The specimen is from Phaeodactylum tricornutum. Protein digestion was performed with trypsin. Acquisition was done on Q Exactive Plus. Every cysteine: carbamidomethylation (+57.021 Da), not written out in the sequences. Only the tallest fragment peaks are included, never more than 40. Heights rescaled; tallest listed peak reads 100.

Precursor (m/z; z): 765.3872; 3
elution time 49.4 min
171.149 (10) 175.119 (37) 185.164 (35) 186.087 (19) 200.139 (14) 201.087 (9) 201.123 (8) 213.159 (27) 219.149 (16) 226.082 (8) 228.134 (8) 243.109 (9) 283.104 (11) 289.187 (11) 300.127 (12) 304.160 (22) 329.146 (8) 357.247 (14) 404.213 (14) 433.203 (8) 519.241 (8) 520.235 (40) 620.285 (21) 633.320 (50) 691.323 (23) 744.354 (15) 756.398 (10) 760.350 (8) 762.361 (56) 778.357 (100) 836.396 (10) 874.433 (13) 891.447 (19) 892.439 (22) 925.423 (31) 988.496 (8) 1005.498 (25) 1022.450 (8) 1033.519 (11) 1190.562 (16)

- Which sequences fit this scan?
  LVAEQTSYLVGQNISATDDAAK (confident)

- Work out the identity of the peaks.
  y(3) +AAK = 289.187, y(4) +D = 404.213, y(5) +D = 519.241, y(6) +T = 620.285, y(7) +A = 691.323, y(8) +S = 778.357, y(9) +I = 891.447, y(12) +GQN = 1190.562, b(2) +LV = 213.159, b(8) = 892.439, y(2)-H2O = 200.139, y(2)-NH3 = 201.123, y(8)-H2O = 760.350, b(8)-H2O = 874.433, b(9)-NH3 = 988.496, a(2) = 185.164, GQ internal = 186.087, AE internal = 201.087, NI internal = 228.134, QN internal = 243.109, GQN internal = 300.127, AEQ internal = 329.146

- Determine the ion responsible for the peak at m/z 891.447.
  The peak at m/z 891.447 belongs to y(9), i.e. the last 9 residues (ISATDDAAK), charge 1+.

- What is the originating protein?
  Alanine--tRNA ligase (PTTT1_LOCUS14719, A0A8J9T9Q1), residues 282 to 303.

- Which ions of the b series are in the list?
  b2 and b8.